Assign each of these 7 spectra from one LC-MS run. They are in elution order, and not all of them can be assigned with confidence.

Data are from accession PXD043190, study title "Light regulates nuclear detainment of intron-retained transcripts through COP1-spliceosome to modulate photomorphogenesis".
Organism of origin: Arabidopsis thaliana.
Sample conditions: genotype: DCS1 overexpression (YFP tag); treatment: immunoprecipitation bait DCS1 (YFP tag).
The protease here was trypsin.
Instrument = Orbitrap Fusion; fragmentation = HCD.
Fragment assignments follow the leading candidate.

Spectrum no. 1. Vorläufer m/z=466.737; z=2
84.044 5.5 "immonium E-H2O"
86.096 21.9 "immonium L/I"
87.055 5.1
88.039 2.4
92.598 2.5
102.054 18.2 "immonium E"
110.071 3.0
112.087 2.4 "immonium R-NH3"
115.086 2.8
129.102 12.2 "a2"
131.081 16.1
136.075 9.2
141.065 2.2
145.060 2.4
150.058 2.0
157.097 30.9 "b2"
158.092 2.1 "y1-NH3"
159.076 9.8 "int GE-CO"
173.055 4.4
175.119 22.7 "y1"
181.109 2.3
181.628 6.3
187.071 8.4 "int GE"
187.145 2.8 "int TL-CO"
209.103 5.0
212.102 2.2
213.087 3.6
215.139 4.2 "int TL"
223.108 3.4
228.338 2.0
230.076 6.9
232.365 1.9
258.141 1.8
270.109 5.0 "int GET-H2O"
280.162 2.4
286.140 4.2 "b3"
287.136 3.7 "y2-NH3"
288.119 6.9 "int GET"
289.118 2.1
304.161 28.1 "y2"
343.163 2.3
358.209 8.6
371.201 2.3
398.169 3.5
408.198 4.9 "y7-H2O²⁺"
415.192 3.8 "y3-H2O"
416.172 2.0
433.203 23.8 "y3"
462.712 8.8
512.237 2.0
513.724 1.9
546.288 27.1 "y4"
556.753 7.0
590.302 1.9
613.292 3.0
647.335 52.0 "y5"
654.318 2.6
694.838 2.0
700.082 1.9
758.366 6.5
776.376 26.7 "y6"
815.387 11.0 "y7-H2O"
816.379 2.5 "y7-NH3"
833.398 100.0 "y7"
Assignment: VGETLEER, probability 0.99
Modified residues: none | Cleavages seen: 7 of 7 | Protein's organism: Arabidopsis thaliana

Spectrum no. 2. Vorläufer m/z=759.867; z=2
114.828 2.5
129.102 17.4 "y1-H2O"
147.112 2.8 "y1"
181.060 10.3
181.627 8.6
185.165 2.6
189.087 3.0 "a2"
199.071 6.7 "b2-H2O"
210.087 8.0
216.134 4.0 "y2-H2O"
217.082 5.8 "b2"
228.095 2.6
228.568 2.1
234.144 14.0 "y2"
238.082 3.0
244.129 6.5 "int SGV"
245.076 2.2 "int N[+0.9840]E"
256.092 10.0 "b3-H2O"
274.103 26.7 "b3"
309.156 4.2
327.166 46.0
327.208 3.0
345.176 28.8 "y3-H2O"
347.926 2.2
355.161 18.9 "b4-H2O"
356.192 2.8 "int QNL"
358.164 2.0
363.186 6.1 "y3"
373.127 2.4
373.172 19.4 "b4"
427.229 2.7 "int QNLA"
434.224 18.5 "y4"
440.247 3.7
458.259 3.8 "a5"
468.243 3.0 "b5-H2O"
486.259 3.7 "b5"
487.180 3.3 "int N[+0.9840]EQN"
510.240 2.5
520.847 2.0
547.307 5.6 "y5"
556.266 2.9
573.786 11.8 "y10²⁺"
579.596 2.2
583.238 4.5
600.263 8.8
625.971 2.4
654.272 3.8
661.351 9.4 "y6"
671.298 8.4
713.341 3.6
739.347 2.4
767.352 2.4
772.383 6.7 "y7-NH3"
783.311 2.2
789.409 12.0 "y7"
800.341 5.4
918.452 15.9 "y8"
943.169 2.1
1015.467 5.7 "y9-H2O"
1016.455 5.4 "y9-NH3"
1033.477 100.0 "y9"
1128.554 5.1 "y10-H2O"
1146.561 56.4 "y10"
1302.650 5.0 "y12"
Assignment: ESGVIN[+0.9840]EQNLAESK, probability 0.50 / ESGVIN[+0.9840]EQNIAESK, probability 0.50

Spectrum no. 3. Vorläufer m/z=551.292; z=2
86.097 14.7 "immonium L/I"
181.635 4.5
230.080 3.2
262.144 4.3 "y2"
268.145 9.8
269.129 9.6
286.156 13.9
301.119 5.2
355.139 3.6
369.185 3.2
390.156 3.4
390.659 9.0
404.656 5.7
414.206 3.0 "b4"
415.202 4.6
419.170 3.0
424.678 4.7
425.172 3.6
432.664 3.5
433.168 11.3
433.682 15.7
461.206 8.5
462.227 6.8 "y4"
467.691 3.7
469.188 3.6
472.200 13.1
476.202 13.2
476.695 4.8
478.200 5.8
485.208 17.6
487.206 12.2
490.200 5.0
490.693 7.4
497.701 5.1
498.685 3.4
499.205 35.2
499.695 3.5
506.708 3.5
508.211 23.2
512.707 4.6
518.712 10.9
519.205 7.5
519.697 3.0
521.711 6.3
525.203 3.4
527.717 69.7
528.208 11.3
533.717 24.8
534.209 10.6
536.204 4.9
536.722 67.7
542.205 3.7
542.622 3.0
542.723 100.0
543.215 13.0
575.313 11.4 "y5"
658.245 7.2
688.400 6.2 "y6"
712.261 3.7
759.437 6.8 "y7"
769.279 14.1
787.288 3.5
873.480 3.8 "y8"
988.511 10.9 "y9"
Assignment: LN[+0.9840]NAILAEDK, probability 0.90
Modified residues: deamidation on N2 | Cleavages seen: 7 of 9

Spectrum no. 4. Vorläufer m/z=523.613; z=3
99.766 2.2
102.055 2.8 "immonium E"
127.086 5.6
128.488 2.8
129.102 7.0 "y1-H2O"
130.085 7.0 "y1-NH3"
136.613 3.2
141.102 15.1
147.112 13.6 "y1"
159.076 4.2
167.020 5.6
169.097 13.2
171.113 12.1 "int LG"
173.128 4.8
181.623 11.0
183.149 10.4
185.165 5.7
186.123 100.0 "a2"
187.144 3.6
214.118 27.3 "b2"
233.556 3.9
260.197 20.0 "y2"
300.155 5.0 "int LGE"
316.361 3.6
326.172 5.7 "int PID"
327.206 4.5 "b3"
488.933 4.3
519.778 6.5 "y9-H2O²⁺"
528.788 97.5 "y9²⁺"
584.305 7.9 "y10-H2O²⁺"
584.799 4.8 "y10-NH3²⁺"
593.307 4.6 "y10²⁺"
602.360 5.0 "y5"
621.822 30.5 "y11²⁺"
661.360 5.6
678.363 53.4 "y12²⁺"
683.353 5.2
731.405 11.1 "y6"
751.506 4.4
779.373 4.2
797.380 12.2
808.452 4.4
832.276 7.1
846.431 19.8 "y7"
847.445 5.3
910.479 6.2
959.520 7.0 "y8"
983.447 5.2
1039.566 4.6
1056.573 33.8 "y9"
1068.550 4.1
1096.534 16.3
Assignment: NVLGEPIDERGEIK, probability 0.99
Modified residues: none | Cleavages seen: 10 of 13

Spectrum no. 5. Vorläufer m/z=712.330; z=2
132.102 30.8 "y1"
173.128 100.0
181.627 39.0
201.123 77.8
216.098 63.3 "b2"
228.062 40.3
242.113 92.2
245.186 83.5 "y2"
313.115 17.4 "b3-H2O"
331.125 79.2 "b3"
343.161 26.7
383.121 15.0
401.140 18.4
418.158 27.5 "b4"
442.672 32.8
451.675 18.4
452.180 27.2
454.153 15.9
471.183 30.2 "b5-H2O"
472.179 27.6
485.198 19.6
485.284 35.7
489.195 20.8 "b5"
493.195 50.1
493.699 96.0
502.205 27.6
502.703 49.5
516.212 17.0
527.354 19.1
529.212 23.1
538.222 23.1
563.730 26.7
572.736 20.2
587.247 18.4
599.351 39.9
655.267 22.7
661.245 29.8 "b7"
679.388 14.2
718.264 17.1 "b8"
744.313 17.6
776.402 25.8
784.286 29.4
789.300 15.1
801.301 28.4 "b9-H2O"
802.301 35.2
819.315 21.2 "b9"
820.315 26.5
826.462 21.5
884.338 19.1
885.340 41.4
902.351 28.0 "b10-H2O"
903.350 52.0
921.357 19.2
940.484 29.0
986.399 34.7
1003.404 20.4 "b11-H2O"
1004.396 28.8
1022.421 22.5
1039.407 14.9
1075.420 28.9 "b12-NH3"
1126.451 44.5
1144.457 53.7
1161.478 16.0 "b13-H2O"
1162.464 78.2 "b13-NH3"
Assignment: TNDSAGDGTTTASIL, probability 0.99
Modified residues: none | Cleavages seen: 9 of 14

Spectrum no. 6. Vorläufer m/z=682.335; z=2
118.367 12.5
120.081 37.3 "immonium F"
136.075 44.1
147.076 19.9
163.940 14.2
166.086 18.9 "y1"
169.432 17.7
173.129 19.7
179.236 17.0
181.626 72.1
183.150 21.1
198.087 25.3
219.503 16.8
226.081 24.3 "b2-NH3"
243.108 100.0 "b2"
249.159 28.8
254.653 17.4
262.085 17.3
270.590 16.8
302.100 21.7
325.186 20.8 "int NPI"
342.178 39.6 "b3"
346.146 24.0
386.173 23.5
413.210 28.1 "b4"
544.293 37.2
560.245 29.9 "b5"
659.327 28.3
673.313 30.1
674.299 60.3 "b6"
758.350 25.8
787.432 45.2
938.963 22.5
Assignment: NQVAM[+15.9949]NPINTVF, probability 0.99
Modified residues: oxidation on M5 | Cleavages seen: 6 of 11 | Protein's organism: Arabidopsis thaliana

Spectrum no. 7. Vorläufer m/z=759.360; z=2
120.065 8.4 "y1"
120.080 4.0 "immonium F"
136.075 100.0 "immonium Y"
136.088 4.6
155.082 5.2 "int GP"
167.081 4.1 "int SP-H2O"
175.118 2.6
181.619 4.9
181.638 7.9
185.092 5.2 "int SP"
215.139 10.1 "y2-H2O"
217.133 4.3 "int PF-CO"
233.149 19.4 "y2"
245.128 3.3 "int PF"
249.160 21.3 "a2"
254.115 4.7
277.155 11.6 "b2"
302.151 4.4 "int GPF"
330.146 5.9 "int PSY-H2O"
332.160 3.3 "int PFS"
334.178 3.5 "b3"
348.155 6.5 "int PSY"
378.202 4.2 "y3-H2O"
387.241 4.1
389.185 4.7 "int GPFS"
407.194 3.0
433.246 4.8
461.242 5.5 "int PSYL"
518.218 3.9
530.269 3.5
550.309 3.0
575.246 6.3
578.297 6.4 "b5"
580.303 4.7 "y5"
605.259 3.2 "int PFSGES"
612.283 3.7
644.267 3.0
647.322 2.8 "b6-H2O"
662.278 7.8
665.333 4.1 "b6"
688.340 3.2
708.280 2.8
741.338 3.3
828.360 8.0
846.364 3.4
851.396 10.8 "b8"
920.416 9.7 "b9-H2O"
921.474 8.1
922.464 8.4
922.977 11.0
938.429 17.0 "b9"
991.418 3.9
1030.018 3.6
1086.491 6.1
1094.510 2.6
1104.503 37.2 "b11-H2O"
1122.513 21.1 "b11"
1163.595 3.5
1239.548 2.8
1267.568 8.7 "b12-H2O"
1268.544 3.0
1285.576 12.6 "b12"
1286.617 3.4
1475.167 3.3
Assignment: YLGPFSGESPSYLT, probability 0.99
Modified residues: none | Cleavages seen: 9 of 13